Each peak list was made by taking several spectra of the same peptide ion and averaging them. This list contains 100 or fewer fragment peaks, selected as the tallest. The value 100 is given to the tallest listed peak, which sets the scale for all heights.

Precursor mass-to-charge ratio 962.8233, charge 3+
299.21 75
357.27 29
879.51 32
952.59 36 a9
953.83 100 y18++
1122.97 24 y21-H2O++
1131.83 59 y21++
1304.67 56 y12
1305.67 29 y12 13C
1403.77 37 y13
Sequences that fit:
- IILNAVEQVGGIYLVTADHGN(+0.98)AEDM(+15.99)VK	60%

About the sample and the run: In terms of species, the sample is from Zea mays. The data were collected using HCD fragmentation. Fragment m/z values are accurate only to about 0.5.